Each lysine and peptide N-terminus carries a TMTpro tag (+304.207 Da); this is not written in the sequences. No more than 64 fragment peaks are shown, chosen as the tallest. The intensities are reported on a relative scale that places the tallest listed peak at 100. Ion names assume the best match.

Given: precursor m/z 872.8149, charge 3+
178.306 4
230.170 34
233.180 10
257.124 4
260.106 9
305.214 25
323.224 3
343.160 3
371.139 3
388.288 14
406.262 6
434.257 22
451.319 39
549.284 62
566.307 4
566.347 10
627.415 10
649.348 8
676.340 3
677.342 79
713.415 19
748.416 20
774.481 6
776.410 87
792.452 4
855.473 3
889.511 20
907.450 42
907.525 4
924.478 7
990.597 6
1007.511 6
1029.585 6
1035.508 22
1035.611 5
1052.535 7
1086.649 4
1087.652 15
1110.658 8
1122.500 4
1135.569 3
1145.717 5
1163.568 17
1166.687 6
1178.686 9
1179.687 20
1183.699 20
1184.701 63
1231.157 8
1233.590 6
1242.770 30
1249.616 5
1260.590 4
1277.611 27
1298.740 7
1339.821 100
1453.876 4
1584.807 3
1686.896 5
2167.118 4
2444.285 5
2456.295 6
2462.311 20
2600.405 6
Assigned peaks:
m/z 451.319: y1 +K
m/z 566.347: y2 +D
m/z 713.415: y3 +F
m/z 1145.717: y4 +K
m/z 1242.770: y5 +P
m/z 1339.821: y6 +P
m/z 1453.876: y7 +N
m/z 434.257: b1 +E
m/z 549.284: b2 +D
m/z 677.342: b3 +Q
m/z 776.410: b4 +V
m/z 907.450: b5 +M
m/z 1035.508: b6 +Q
m/z 1163.568: b7 +Q
m/z 1277.611: b8 +N
m/z 1260.590: b8-NH3
m/z 406.262: a1
m/z 649.348: a3
m/z 748.416: a4
m/z 1007.511: a6
m/z 1135.569: a7
m/z 1249.616: a8
m/z 257.124: internal QQ
m/z 260.106: internal MQ
m/z 343.160: internal DQV
m/z 627.415: internal PPK
m/z 774.481: internal PPKF
m/z 792.452: internal PKFD
m/z 889.511: internal PPKFD
m/z 305.214: whole tag
Interpretation: EDQVMQQNPPKFDK
Certainty: 99%
Mods: only the fixed ones; Calculated monoisotopic mass: 2615.4199 Da; Intensity explained: 68%; Observed mass: 2615.423 Da; Order not shown by the fragments: none

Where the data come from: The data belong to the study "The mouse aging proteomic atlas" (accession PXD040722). The analysed material came from Mus musculus. enzyme=trypsin. Instrument = Orbitrap Fusion Lumos.